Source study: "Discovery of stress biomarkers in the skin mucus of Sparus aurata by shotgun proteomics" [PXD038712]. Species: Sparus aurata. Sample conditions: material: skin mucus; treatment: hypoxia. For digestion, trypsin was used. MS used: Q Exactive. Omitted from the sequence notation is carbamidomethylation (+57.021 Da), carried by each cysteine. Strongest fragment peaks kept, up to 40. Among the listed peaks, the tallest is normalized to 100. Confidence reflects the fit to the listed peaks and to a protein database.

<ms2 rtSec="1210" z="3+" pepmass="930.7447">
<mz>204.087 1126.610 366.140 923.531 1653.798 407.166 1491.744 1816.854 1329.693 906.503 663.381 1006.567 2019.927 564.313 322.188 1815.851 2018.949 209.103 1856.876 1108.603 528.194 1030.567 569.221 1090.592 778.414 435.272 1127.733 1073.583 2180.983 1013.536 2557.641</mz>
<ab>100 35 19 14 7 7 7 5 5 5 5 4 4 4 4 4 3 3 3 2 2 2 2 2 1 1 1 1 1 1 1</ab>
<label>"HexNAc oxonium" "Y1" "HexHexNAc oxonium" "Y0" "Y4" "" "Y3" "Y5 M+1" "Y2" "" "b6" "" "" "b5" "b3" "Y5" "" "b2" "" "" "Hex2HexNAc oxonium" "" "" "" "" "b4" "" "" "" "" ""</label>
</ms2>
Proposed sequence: AHIIEVN(+1866.69)K, probability 90%
PTMs: an N-glycan of composition HexNAc6Hex4 on N7; Molecular formula: C113H188N18O62; Precursor mass error: +0.4 ppm; Source protein: Uncharacterized protein (A0A671UBK6); Residues the ladder does not order: A1-H2, N7-K8